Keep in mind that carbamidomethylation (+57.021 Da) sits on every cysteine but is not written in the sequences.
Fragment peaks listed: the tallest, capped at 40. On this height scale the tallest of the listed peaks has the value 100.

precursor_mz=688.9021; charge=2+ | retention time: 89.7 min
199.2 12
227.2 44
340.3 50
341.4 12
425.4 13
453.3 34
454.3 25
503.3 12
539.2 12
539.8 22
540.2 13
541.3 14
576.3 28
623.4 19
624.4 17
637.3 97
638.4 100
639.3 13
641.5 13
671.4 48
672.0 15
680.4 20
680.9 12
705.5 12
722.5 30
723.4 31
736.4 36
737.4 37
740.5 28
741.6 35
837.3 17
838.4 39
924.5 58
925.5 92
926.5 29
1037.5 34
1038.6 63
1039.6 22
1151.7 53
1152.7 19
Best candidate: LLIISTVPYTEK
Est. probability: 99%
Precursor error: -4.8 ppm | Bonds covered: 6 of 11 | From protein: RuvB-like helicase (AB1Y20_021979, A0AB34JHG6)
Annotated peaks: y4 at 540.2, y5 at 637.3, y6 at 736.4, y8 at 924.5, y9 at 1037.5, b2 at 227.2, b3 at 340.3, b4 at 453.3, b6 at 641.5, b7 at 740.5, b6-H2O at 623.4, b7-H2O at 722.5, a2 at 199.2, a4 at 425.4, precursor-NH3++ at 680.9

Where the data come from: Species: Prymnesium parvum. Sample details: strain: 12B1; material: lyophilized cell pellet; extract: tryptic peptides (urea/SDS lysate). The sample was digested using trypsin. Measured on Orbitrap Fusion (CID). The fragment scans are low resolution (about ±0.5 m/z).